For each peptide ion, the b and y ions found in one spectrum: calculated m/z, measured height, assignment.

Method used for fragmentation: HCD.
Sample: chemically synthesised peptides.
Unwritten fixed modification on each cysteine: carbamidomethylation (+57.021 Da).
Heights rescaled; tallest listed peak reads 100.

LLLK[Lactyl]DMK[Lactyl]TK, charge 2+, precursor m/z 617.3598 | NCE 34
147.113 21 y1
227.175 56 b2
248.160 12 y2
340.259 3 b3
447.734 10 y6^2
448.277 16 y3
504.276 30 y7^2
540.376 1 b4
560.818 7 y8^2
579.317 29 y4
694.344 70 y5
894.460 90 y6
1007.544 100 y7
1120.628 15 y8

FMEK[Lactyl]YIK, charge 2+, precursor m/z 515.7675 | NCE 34
147.113 57 y1
260.197 35 y2
279.116 12 b2
423.260 32 y3
623.376 34 y4
752.419 100 y5
883.459 69 y6

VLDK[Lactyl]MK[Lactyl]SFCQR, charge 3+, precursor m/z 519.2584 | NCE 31
175.119 78 y1
213.160 79 b2
264.655 4 b4^2
303.178 81 y2
328.187 21 b3
430.233 23 b6^2
528.303 100 b4
614.794 1 y8^2
659.343 85 b5
859.459 4 b6
946.491 3 b7

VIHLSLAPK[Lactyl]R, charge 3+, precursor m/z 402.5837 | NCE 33
175.119 35 y1
213.160 1 b2
236.648 29 y3^2
272.166 2 y4^2
275.671 1 b5^2
332.213 2 b6^2
350.219 28 b3
375.235 17 y2
463.303 9 b4
472.288 100 y3
543.325 15 y4
550.335 17 b5
656.409 2 y5
663.419 3 b6
743.441 3 y6
856.525 3 y7

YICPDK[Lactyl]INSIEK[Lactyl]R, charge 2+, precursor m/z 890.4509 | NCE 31
175.119 34 y1
277.155 60 b2
375.235 30 y2
504.278 26 y3
617.362 18 y4
623.836 2 y9^2
672.362 34 y10^2
704.394 30 y5
818.437 76 y6
849.381 1 b6
931.521 47 y7
1076.508 1 b8
1131.637 23 y8
1246.664 14 y9
1343.717 100 y10
1616.831 1 y12

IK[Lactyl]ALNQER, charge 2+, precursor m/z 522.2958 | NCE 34
175.119 10 y1
304.162 3 y2
314.207 15 b2
385.245 10 b3
432.220 2 y3
465.754 7 y7^2
498.329 1 b4
546.263 12 y4
659.347 24 y5
730.384 100 y6
930.500 30 y7

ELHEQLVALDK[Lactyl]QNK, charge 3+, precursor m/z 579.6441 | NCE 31
147.113 33 y1
243.134 2 b2
261.156 20 y2
295.169 3 y4^2
319.151 6 b5^2
352.682 11 y5^2
375.693 5 b6^2
380.193 15 b3
389.214 22 y3
409.224 17 y6^2
425.227 6 b7^2
444.743 5 y7^2
509.235 20 b4
517.287 8 b9^2
589.330 36 y4
637.294 69 b5
704.357 77 y5
738.888 1 b12^2
750.378 100 b6
795.910 7 b13^2
804.441 7 y13^2
817.441 50 y6
849.446 21 b7
888.479 79 y7
920.484 20 b8
987.547 7 y8
1033.568 4 b9
1148.595 1 b10
1228.690 1 y10
1348.711 1 b11